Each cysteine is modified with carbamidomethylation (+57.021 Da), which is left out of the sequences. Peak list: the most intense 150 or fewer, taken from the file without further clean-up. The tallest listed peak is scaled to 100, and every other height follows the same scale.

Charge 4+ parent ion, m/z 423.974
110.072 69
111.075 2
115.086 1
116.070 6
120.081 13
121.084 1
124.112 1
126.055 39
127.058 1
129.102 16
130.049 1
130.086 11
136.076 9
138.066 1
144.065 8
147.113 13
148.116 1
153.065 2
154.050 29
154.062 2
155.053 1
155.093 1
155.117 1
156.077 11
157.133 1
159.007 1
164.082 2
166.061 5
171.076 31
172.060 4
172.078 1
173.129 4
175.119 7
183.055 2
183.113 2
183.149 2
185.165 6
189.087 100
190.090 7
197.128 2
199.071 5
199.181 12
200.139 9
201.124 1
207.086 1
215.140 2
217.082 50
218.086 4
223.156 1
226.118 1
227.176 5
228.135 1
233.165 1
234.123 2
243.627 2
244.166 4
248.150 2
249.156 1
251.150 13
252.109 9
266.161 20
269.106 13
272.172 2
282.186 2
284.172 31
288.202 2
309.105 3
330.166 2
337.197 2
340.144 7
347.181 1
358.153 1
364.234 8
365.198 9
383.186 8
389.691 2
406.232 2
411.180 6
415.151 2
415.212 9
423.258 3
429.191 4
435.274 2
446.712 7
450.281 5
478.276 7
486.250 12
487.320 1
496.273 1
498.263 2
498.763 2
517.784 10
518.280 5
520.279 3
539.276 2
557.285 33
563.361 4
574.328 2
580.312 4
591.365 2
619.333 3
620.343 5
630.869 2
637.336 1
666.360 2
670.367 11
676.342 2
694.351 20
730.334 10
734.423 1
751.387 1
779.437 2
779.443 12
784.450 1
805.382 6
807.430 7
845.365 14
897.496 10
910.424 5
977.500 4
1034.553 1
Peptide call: SESEILHNILAAMHK (almost certain, 99%)
Cleavages seen: 12 of 14; From protein: Protein claret segregational (LOC118267109, A0A2H1WLZ7); Species: Spodoptera frugiperda; Residues whose order the peaks leave open: S1-E2, S3-E4
What each peak is:
110.072: imm H
111.075: imm H M+1
129.102: y1-H2O
130.086: y1-NH3
147.113: y1
148.116: y1 M+1
189.087: a2
190.090: a2 M+1
199.071: b2-H2O
199.181: internal-IL-CO
200.139: internal-NI-CO
217.082: b2
218.086: b2 M+1
223.156: internal-LH-CO
227.176: internal-IL
228.135: internal-NI
243.627: y4^2
251.150: internal-LH
252.109: internal-HN
266.161: y2-H2O
269.106: internal-MH
284.172: y2
330.166: internal-SEI
340.144: internal-AMH
364.234: internal-ILH
389.691: b7-H2O^2
411.180: internal-AAMH
415.151: b4-H2O
415.212: y3
446.712: b8-H2O^2
478.276: internal-ILHN
486.250: y4
517.784: y9^2
557.285: y5
574.328: y10^2
630.869: y11^2
670.367: y6
897.496: y8
910.424: b8
1034.553: y9

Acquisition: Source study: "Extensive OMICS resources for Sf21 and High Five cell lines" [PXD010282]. Species in the dataset: Spodoptera frugiperda and Trichoplusia ni. Experimental condition: strain: Sf21; material: cells; extract: tryptic peptides, high pH reversed-phase prefractionated; method: MaxQuant Andromeda peak list, HCD FTMS. Enzyme used for proteolysis: trypsin. Fragment m/z values are singly charged equivalents where a charge could be assigned, and as recorded otherwise.